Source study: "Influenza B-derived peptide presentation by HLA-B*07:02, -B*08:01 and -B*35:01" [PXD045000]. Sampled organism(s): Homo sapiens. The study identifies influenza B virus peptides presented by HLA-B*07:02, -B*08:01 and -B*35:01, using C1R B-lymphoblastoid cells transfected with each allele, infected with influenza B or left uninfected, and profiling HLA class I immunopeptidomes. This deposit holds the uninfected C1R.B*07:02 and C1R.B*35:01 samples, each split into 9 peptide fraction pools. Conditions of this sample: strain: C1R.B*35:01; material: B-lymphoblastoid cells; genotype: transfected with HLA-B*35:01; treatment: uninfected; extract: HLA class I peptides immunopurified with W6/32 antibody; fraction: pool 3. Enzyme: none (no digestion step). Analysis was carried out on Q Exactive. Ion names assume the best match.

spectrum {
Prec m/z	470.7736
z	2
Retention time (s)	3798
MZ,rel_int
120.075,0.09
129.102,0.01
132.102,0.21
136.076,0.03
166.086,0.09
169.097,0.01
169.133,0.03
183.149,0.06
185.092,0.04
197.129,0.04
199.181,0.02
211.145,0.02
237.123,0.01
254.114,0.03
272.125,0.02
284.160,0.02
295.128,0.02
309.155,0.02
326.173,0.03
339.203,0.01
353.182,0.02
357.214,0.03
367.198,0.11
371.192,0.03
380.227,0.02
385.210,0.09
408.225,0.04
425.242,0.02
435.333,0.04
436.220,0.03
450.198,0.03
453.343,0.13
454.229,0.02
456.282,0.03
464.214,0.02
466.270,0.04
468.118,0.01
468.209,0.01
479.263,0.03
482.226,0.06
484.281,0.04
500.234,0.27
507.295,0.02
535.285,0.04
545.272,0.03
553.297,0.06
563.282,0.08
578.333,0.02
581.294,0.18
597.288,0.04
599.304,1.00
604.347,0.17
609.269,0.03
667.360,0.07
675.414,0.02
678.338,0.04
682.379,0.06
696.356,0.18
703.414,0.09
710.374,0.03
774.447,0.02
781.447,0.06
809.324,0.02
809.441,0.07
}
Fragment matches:
599.304,b6
500.234,int(PSSID)
132.102,y1
581.294,b6-H2O
696.356,b7
385.210,int(PSSI)
809.441,b8
183.149,int(PI-CO)
781.447,a8
484.281,b5
185.092,int(PS)
197.129,b2
466.270,b5-H2O
597.288,int(PSSIDP)
456.282,a5
254.114,int(PSS-H2O)
371.192,b4
326.173,int(IDP)
169.133,a2
272.125,int(PSS)
353.182,b4-H2O
211.145,int(PI)
284.160,b3
Best hit: VPSSIDPIL 95%
Elemental formula: C43H73N9O14
Monoisotopic mass: 939.5277 Da
Share of listed intensity explained: 60%
Bonds covered: 7 of 8
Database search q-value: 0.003
Protein match: Tyrosine-protein phosphatase non-receptor type 22 (PTPN22, Q9Y2R2)
Residues: 198-206
Organism: Homo sapiens
Precursor neutral mass: 939.533 Da
Order not fixed by the main ion series: V1-P2